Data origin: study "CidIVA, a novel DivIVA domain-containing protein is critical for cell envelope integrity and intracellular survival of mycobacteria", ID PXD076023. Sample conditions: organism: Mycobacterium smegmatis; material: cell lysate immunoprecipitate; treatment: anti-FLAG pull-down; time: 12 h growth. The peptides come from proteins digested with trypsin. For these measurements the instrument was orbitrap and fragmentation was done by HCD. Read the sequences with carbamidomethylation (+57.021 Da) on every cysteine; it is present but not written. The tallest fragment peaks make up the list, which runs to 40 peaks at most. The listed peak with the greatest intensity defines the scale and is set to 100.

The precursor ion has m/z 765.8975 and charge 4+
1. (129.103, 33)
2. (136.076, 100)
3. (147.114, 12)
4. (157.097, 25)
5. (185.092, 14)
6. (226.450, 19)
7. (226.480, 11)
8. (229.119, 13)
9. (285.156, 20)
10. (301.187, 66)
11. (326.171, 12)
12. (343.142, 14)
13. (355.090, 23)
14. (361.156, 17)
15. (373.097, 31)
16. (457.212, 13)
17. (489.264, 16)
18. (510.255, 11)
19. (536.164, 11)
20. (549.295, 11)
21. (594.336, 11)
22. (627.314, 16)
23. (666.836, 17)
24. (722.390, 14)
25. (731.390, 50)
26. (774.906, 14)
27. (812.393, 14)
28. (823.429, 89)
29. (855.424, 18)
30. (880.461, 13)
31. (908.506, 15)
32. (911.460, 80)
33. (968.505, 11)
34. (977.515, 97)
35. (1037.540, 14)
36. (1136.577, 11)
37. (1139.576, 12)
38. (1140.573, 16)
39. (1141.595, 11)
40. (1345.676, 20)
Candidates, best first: {"GVQPMLDAVIDYLPSPLDVESVQGHVPGK": "99%"}
Mods: none
Share of listed intensity explained: 67%
Cleavages seen: 14 of 28
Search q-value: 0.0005
Neutral mass: 3059.561 Da
Annotation:
mz,ion
129.103,a(2)
136.076,Imm-Y
147.114,y(1)
157.097,b(2)
185.092,PS internal
229.119,LD internal
285.156,b(3)
301.187,y(3)
326.171,PLD internal
457.212,PMLD internal
510.255,PSPLD internal
549.295,y(16)+++
594.336,y(6)
627.314,PMLDAV internal
722.390,y(7)
731.390,y(14)++
774.906,y(15)++
812.393,b(8)
823.429,y(16)++
908.506,y(9)
911.460,b(9)
1037.540,y(10)
1139.576,b(11)
1140.573,b(11) isotope